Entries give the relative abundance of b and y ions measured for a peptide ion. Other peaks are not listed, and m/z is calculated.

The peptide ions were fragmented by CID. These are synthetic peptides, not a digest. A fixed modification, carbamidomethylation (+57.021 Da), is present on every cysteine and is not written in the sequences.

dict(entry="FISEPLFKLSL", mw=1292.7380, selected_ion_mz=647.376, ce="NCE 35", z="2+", ms2={1162.651: (9, "b(10)"), 1075.619: (28, "b(9)"), 1033.593: (64, "y(9)"), 962.535: (11, "b(8)"), 946.561: (7, "y(8)"), 834.440: (11, "b(7)"), 817.518: (100, "y(7)"), 720.465: (2, "y(6)"), 687.371: (7, "b(6)"), 607.381: (10, "y(5)"), 581.829: (35, "b(10)++"), 574.287: (4, "b(5)"), 573.842: (6, "y(10)++"), 538.313: (8, "b(9)++"), 517.300: (5, "y(9)++"), 481.771: (2, "b(8)++"), 477.234: (23, "b(4)"), 473.784: (1, "y(8)++"), 460.313: (26, "y(4)"), 409.263: (13, "y(7)++"), 348.192: (6, "b(3)"), 332.218: (4, "y(3)"), 261.160: (22, "b(2)"), 219.134: (10, "y(2)")})

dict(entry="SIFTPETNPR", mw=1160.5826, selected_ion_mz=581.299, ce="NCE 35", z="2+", ms2={961.474: (30, "y(8)"), 890.425: (4, "b(8)"), 814.405: (32, "y(7)"), 776.383: (2, "b(7)"), 713.358: (100, "y(6)"), 675.335: (1, "b(6)"), 616.305: (3, "y(5)"), 546.292: (2, "b(5)"), 537.783: (3, "y(9)++"), 487.262: (9, "y(4)"), 481.241: (72, "y(8)++"), 449.239: (45, "b(4)"), 407.706: (7, "y(7)++"), 386.215: (4, "y(3)"), 357.182: (41, "y(6)++"), 348.192: (15, "b(3)"), 272.172: (7, "y(2)"), 201.123: (11, "b(2)")})

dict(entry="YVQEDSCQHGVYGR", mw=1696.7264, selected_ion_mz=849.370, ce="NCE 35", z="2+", ms2={1523.622: (8, "b(13)"), 1466.600: (20, "b(12)"), 1435.602: (12, "y(12)"), 1307.543: (31, "y(11)"), 1303.537: (38, "b(11)"), 1204.469: (10, "b(10)"), 1178.501: (42, "y(10)"), 1147.447: (35, "b(9)"), 1063.474: (100, "y(9)"), 1010.388: (9, "b(8)"), 976.442: (19, "y(8)"), 882.330: (2, "b(7)"), 816.411: (22, "y(7)"), 767.839: (15, "y(13)++"), 722.299: (4, "b(6)"), 718.305: (34, "y(12)++"), 688.353: (54, "y(6)"), 654.275: (5, "y(11)++"), 635.267: (22, "b(5)"), 602.738: (2, "b(10)++"), 589.754: (5, "y(10)++"), 551.294: (63, "y(5)"), 532.241: (9, "y(9)++"), 520.240: (6, "b(4)"), 494.272: (10, "y(4)"), 395.204: (26, "y(3)"), 391.198: (8, "b(3)"), 263.139: (2, "b(2)")})

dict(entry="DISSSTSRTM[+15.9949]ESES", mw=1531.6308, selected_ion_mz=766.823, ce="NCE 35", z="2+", ms2={1304.527: (7, "y(12)"), 1298.553: (10, "b(12)"), 1217.495: (9, "y(11)"), 1211.521: (23, "b(11)"), 1130.463: (5, "y(10)"), 1082.478: (20, "b(10)"), 1043.431: (6, "y(9)"), 942.383: (17, "y(8)"), 935.443: (12, "b(9)"), 855.351: (6, "y(7)"), 834.395: (27, "b(8)"), 714.301: (100, "b(13)++"), 709.309: (10, "y(13)++"), 699.250: (12, "y(6)"), 652.767: (41, "y(12)++"), 649.780: (15, "b(12)++"), 606.264: (11, "b(11)++"), 598.202: (10, "y(5)"), 591.262: (8, "b(6)"), 565.735: (5, "y(10)++"), 522.219: (2, "y(9)++"), 490.214: (2, "b(5)"), 451.167: (4, "y(4)"), 428.179: (15, "y(7)++"), 417.701: (2, "b(8)++"), 322.124: (1, "y(3)"), 316.150: (2, "b(3)"), 235.092: (1, "y(2)"), 229.118: (1, "b(2)")})

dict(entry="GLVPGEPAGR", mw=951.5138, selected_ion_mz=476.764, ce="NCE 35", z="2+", ms2={683.347: (84, "y(7)"), 586.294: (1, "y(6)"), 553.298: (2, "b(6)"), 400.230: (3, "y(4)"), 391.711: (15, "y(8)++"), 342.177: (100, "y(7)++"), 270.181: (31, "b(3)"), 171.113: (6, "b(2)")})

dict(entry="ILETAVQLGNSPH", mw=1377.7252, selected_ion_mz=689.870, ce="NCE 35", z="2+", ms2={1223.663: (5, "b(12)"), 1152.564: (19, "y(11)"), 1126.610: (21, "b(11)"), 1039.578: (59, "b(10)"), 1023.522: (30, "y(10)"), 925.535: (35, "b(9)"), 922.474: (21, "y(9)"), 868.514: (67, "b(8)"), 851.437: (88, "y(8)"), 755.430: (30, "b(7)"), 752.369: (55, "y(7)"), 633.328: (8, "y(12)++"), 627.371: (45, "b(6)"), 624.310: (61, "y(6)"), 576.786: (17, "y(11)++"), 528.303: (37, "b(5)"), 512.265: (21, "y(10)++"), 511.226: (100, "y(5)"), 457.266: (6, "b(4)"), 454.204: (30, "y(4)"), 426.222: (1, "y(8)++"), 356.218: (9, "b(3)"), 340.162: (32, "y(3)"), 253.130: (16, "y(2)"), 227.175: (8, "b(2)")})